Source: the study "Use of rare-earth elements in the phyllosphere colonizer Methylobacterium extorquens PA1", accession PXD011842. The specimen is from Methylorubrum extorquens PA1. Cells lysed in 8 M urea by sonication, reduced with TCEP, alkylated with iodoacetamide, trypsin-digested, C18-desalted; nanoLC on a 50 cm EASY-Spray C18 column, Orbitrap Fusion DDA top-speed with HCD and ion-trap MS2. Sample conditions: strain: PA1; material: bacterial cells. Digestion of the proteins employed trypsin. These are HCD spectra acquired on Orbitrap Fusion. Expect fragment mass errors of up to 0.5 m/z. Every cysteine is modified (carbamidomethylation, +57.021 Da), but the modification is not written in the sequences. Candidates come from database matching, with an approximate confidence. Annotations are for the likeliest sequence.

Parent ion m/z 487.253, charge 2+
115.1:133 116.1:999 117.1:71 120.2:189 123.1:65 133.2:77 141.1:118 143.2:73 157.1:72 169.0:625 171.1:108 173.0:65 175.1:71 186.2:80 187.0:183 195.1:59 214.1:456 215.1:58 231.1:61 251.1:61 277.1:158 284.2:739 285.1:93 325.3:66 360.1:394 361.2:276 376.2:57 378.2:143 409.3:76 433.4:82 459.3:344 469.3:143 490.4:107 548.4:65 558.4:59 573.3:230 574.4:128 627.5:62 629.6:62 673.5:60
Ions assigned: y1 at 116.1 | y2 at 187.0 | y3 at 284.2 | b1 at 115.1 | b2 at 214.1 | b3 at 361.2 | y2-H2O at 169.0 | b5-H2O at 573.3 | a2 at 186.2 | immonium F at 120.2
Leading candidate: [Carbamyl]-AVFETVPAP
Certainty: probable, 90%
PTMs: carbamylation on the N-terminus; Theoretical neutral mass: 972.4916 Da; Matched intensity: 56%; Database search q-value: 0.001; Neutral mass: 972.491 Da; Residues the ladder does not order: E4-V6